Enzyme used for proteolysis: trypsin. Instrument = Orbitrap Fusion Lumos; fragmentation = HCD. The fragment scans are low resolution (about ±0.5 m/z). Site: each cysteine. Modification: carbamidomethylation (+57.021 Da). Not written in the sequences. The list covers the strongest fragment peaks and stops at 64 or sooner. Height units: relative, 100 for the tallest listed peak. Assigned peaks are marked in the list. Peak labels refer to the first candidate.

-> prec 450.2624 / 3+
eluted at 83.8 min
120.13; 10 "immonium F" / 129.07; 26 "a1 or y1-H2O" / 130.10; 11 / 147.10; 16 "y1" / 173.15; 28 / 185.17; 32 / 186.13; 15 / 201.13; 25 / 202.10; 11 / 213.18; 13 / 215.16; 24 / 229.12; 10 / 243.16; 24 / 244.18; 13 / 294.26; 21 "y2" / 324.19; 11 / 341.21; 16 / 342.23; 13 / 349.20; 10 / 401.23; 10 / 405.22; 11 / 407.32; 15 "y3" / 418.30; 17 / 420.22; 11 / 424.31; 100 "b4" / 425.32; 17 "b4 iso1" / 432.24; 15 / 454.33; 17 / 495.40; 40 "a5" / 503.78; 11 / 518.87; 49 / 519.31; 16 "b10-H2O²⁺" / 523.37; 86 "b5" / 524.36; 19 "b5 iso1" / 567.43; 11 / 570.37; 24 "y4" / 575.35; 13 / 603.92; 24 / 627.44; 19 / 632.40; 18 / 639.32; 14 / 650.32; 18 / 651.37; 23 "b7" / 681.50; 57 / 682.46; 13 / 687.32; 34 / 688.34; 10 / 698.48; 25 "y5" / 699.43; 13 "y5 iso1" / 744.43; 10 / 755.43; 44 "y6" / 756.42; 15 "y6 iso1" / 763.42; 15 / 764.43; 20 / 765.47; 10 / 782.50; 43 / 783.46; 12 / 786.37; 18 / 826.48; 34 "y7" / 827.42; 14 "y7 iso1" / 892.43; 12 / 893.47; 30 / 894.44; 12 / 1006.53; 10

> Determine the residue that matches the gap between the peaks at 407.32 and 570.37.
The spacing comes out at 163.05. That corresponds to tyrosine (Y), residue mass 163.06.

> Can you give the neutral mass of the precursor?
M = (m/z − 1.00728) × 3 = 1347.765 Da.

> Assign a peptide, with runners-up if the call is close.
* RLPGVAGQYLFK - 0.99

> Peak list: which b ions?
b4, b5 and b7.